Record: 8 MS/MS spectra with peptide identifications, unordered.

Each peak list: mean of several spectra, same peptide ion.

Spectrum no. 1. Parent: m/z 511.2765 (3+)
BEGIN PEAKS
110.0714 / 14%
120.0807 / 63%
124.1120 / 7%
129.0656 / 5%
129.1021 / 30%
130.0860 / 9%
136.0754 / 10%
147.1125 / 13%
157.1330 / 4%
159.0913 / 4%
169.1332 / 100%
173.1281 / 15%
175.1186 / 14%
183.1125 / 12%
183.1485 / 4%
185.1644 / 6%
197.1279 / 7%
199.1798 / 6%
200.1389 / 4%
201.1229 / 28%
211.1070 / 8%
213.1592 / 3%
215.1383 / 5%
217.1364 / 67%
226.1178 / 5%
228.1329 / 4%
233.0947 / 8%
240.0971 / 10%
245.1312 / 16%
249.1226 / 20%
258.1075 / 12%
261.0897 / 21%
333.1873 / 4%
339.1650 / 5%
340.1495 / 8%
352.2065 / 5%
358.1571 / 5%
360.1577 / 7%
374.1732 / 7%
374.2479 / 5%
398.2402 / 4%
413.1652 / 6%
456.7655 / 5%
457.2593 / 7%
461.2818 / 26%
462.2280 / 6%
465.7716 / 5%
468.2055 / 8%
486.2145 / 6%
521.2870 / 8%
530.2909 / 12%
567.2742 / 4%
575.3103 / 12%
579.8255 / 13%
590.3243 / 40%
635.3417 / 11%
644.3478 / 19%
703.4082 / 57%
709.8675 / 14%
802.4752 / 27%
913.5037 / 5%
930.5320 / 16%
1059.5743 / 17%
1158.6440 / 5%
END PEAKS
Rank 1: LMEVEQVLESARK [0.99]
Elemental formula: C65H114N18O22S
Share of listed intensity explained: 58%
Peaks accounted for:
ion	m/z
y1	147.1125
y3	374.2479
y4	461.2818
y5	590.3243
y6	703.4082
y6^2	352.2065
y7	802.4752
y8	930.5320
y8^2	465.7716
y9	1059.5743
y9^2	530.2909
y10	1158.6440
y10^2	579.8255
y11^2	644.3478
y12^2	709.8675
b2	245.1312
b3	374.1732
y1-H2O	129.1021
y1-NH3	130.0860
y8-NH3	913.5037
y8-H2O^2	456.7655
y8-NH3^2	457.2593
y9-H2O^2	521.2870
y11-H2O^2	635.3417
a2	217.1364
internal VL-CO	185.1644
internal QV-CO	200.1389
internal VL	213.1592
internal QV	228.1329
internal ME-CO	233.0947
internal EQ-H2O	240.0971
internal EQ	258.1075
internal ME	261.0897
internal EVE-H2O	340.1495
internal EVE	358.1571
internal MEV	360.1577
internal EVEQ	486.2145

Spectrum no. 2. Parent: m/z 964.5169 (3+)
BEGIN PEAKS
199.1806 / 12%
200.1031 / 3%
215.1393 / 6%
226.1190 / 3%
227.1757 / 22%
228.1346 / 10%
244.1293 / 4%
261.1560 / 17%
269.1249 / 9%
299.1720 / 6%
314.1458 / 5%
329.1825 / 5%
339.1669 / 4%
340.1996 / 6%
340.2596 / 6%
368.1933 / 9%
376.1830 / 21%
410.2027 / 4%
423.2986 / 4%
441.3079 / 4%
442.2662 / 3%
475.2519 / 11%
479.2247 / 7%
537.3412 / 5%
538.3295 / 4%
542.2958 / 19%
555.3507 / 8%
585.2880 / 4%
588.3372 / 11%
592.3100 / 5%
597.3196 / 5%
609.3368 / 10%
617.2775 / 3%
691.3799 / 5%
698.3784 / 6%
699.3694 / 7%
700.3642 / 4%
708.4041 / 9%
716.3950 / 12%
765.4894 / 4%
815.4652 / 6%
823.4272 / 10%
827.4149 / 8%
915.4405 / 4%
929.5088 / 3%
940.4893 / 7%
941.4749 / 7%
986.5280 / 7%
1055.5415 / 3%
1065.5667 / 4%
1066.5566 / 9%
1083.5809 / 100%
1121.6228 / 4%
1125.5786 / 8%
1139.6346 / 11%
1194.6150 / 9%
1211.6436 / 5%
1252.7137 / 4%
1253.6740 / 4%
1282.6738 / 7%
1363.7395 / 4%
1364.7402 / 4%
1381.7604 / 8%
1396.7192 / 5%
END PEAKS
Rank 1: LLLTNPLGSTELELN[Deamidated]AQPGNVQLVDNK [0.99]
Elemental formula: C126H211N33O44
Share of listed intensity explained: 79%
Peaks accounted for:
ion	m/z
y2	261.1560
y3	376.1830
y4	475.2519
y5	588.3372
y6	716.3950
y7	815.4652
y8	929.5088
y9	986.5280
y10	1083.5809
y10^2	542.2958
y11	1211.6436
y12	1282.6738
y17^2	941.4749
b2	227.1757
b3	340.2596
b4	441.3079
b5	555.3507
b7	765.4894
b11	1139.6346
b12	1252.7137
b13	1381.7604
y2-NH3	244.1293
y6-H2O	698.3784
y10-H2O	1065.5667
y10-NH3	1066.5566
y11-NH3	1194.6150
y11-H2O^2	597.3196
b4-H2O	423.2986
b5-H2O	537.3412
b5-NH3	538.3295
b11-H2O	1121.6228
b13-H2O	1363.7395
b13-NH3	1364.7402
a2	199.1806
internal AQ	200.1031
internal LT	215.1393
internal QP	226.1190
internal VQ	228.1346
internal PGN	269.1249
internal LTN	329.1825
internal PGNV	368.1933
internal LLTN	442.2662
internal PLGSTE	585.2880
internal PGNVQL	609.3368

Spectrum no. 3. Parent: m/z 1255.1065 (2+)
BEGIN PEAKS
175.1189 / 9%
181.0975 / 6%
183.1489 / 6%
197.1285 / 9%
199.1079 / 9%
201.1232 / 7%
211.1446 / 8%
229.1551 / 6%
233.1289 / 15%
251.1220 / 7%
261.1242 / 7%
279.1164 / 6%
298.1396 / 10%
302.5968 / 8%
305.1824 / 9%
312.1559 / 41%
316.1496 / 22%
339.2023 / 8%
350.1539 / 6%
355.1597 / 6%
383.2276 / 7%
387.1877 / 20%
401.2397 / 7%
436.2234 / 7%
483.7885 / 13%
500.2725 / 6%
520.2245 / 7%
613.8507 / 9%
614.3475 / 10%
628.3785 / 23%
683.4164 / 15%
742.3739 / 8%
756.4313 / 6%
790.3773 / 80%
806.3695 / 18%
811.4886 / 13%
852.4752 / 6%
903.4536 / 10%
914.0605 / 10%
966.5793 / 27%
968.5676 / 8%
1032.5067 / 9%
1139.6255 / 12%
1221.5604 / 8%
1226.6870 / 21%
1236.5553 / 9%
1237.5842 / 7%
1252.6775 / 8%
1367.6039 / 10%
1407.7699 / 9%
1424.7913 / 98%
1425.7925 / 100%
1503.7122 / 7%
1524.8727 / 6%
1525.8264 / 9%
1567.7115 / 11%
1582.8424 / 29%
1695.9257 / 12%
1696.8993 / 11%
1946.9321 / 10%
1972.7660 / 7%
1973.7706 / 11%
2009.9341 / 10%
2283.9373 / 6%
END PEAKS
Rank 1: LSDIAPTMLSLMGM[Oxidation]EIPQEMTGK [0.90]; else LSDIAPTMLSLM[Oxidation]GMEIPQEMTGK [0.10]
The doubt is over which residue is modified.
Elemental formula: C106H181N25O36S4
Share of listed intensity explained: 26%
Peaks accounted for (best match):
ion	m/z
y3	305.1824
y4	436.2234
y7	790.3773
y8	903.4536
y9	1032.5067
y11	1236.5553
y12	1367.6039
y14	1567.7115
y18	2009.9341
b2	201.1232
b3	316.1496
b5	500.2725
y14-CH4SO	1503.7122
b3-H2O	298.1396
internal IPQ	339.2023
internal PQE	355.1597
internal IAPT	383.2276
internal SDIA	387.1877

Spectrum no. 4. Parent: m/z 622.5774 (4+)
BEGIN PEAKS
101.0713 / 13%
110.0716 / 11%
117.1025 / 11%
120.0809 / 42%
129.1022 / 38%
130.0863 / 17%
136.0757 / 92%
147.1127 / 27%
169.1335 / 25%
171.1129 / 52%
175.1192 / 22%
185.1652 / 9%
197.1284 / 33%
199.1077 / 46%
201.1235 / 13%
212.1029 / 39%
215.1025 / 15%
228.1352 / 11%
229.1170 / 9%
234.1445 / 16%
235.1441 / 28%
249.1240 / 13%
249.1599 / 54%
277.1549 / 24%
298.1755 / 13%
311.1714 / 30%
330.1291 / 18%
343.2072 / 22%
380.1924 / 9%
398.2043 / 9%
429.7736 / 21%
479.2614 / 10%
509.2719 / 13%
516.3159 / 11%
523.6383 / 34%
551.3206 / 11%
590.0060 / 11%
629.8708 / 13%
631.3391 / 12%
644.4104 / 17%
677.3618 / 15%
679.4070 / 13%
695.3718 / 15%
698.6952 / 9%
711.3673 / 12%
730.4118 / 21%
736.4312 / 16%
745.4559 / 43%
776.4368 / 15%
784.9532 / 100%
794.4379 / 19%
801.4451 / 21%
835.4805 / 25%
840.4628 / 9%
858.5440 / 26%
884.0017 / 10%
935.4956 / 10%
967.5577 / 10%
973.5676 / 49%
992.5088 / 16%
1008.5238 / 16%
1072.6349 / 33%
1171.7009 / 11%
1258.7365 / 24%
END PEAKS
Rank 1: LYVQDSVYDRFAEKLQQAVSK [0.90]
Elemental formula: C112H175N29O35
Share of listed intensity explained: 24%
Peaks accounted for:
ion	m/z
y1	147.1127
y2	234.1445
y10^2	551.3206
y17^2	992.5088
b2	277.1549
y1-H2O	129.1022
y1-NH3	130.0863
a2	249.1599
imm. Q	101.0713
imm. F	120.0809
imm. Y	136.0757

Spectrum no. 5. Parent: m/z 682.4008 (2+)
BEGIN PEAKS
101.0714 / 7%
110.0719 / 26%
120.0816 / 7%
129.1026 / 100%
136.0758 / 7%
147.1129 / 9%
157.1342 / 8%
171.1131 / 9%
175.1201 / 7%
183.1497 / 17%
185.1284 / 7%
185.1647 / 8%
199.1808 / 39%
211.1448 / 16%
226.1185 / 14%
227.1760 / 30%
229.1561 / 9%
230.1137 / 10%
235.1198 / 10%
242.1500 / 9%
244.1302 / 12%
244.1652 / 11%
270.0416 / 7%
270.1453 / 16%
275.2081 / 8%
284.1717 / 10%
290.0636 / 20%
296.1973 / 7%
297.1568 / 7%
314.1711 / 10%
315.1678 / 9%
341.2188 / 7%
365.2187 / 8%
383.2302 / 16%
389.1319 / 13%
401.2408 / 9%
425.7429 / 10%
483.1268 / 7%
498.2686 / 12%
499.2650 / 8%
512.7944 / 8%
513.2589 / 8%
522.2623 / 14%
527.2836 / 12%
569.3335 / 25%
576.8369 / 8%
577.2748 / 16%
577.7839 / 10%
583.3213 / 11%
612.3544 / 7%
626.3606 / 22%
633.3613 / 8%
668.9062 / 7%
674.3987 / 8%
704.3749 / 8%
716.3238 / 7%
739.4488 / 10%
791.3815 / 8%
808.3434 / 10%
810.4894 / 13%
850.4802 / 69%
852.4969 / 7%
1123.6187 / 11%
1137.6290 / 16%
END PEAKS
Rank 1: LLSSLPAVGEIHK [0.99]
Elemental formula: C62H106N16O18
Share of listed intensity explained: 40%
Peaks accounted for:
ion	m/z
y1	147.1129
y2	284.1717
y5	583.3213
y8	850.4802
y8^2	425.7429
y11	1137.6290
b2	227.1760
b4	401.2408
y1-H2O	129.1026
b3-H2O	296.1973
b4-H2O	383.2302
a2	199.1808
imm. H	110.0719

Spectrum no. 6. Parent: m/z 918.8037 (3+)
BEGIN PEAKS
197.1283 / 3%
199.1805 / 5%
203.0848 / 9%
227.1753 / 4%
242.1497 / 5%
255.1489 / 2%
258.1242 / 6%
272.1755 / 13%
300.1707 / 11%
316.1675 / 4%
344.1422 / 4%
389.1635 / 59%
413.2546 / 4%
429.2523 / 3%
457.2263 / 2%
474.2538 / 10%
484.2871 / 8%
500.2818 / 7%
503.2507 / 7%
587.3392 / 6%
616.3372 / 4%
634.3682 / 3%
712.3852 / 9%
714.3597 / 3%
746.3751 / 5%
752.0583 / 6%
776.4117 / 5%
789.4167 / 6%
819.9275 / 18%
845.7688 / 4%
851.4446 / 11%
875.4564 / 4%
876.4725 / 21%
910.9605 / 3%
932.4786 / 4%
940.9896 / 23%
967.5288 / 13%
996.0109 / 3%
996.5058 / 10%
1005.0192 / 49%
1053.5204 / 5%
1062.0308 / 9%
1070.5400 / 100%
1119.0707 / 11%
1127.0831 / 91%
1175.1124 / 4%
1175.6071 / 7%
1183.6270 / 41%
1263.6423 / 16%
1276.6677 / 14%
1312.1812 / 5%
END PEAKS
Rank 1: MAWLLMQEISQGNREPHVLQAFR [0.99]
Elemental formula: C122H192N36O33S2
Share of listed intensity explained: 83%
Peaks accounted for:
ion	m/z
y5	634.3682
y12^2	712.3852
y13^2	776.4117
y14^2	819.9275
y15^2	876.4725
y16^2	940.9896
y17^2	1005.0192
y18^2	1070.5400
y19^2	1127.0831
y20^2	1183.6270
y20^3	789.4167
y21^2	1276.6677
y21^3	851.4446
y22^2	1312.1812
b2	203.0848
b3	389.1635
b6	746.3751
y16-NH3^2	932.4786
y17-H2O^2	996.0109
y17-NH3^2	996.5058
y18-NH3^2	1062.0308
y20-NH3^2	1175.1124
internal LL-CO	199.1805
internal LL	227.1753
internal LQ	242.1497
internal AW	258.1242
internal WL-CO	272.1755
internal WL	300.1707
internal WLL	413.2546
internal AWLL	484.2871
y20-NH3^2 13C	1175.6071

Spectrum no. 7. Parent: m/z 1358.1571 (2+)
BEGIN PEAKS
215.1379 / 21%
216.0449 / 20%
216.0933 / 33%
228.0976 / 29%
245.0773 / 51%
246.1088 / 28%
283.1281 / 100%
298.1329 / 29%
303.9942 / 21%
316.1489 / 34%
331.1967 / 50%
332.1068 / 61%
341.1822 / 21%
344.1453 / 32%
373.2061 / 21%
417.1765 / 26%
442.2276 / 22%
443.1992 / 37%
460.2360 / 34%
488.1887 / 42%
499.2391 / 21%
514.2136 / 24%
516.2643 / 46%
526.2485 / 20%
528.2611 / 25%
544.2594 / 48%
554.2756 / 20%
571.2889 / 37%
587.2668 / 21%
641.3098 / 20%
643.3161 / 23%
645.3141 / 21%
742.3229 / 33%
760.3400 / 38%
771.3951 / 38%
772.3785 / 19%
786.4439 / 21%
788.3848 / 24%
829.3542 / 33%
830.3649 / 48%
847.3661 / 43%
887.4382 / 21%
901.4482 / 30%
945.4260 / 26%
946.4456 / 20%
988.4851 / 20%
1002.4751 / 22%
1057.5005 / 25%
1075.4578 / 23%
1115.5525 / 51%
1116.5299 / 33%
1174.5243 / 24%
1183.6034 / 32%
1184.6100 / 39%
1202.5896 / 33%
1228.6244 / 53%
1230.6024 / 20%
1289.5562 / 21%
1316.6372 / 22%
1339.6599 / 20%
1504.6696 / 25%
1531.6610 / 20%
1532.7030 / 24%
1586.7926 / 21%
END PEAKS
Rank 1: LSDEVTDSPMVDKSWTGLISTGITY [0.99]
Elemental formula: C119H187N27O43S
Share of listed intensity explained: 42%
Peaks accounted for:
ion	m/z
y2	283.1281
y5	554.2756
y6	641.3098
y14^2	771.3951
b3	316.1489
b5	544.2594
b6	645.3141
b7	760.3400
b8	847.3661
b10	1075.4578
b11	1174.5243
b12	1289.5562
b14	1504.6696
b5-H2O	526.2485
b7-H2O	742.3229
b8-H2O	829.3542
a5	516.2643
internal STG-H2O	228.0976
internal STG	246.1088
internal SDE	332.1068
internal DEV	344.1453
internal TGIT	373.2061
internal PMVD	443.1992
internal PMVDK	571.2889

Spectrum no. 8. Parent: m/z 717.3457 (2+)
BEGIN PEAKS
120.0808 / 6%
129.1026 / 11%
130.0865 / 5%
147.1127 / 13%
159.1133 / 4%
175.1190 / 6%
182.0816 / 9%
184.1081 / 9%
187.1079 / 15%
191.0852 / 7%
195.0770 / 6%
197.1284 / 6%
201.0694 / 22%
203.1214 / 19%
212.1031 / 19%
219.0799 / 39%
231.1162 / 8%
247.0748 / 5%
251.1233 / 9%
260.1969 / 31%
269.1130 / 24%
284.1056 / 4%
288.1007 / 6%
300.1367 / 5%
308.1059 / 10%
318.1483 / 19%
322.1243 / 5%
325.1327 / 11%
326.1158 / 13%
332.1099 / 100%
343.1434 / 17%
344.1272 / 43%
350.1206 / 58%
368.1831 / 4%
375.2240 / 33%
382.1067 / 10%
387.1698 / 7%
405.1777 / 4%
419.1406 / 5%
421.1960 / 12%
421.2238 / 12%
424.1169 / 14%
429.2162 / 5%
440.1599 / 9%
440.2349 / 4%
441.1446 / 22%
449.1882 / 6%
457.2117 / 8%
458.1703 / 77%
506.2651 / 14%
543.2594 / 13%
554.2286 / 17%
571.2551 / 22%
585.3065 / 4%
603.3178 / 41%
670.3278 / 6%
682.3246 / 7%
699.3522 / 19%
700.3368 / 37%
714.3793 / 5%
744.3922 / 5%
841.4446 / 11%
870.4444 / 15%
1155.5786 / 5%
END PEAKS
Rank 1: MFDGISLTEHQR [0.90]
Elemental formula: C61H96N18O20S
Share of listed intensity explained: 5%
Peaks accounted for:
ion	m/z
y1	175.1190
y3	440.2349
y5	670.3278
y7	870.4444
y10	1155.5786
a2	251.1233
imm. F	120.0808

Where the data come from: The analysed material came from Escherichia coli. MS/MS fragmentation: HCD.